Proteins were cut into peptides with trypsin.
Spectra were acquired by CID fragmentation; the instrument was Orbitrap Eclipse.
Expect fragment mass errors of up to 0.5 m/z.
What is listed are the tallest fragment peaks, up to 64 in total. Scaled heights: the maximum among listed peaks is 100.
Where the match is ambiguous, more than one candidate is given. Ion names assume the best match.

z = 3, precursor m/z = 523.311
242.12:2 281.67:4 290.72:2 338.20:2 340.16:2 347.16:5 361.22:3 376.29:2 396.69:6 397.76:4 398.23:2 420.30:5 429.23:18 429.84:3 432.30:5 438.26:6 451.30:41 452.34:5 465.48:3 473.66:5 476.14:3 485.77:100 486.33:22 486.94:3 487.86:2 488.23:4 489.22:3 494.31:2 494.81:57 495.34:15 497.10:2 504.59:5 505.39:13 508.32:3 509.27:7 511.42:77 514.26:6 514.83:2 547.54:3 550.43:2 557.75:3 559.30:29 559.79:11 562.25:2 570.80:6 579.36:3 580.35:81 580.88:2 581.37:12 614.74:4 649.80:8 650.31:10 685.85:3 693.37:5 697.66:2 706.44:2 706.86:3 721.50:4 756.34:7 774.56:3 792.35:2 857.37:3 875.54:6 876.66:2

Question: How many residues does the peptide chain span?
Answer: A total of 9 residues.

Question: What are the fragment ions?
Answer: 451.30 [y1], 580.35 [y2], 693.37 [y3], 774.56 [b5], 875.54 [b6], 494.81 [b7^2+], 559.30 [b8^2+], 429.23 [b6-H2O^2+], 485.77 [b7-H2O^2+], 452.34 [y1 iso1], 876.66 [b6 iso1]

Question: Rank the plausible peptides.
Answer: [TMTpro]-GPDLSTIEK[TMTpro]
Certainty: probable, 95%

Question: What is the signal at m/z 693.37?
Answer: m/z 693.37 is identified as y3, representing the last 3 residues (IEK), charge 1+.

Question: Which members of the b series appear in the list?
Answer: b5, b6, b7 and b8.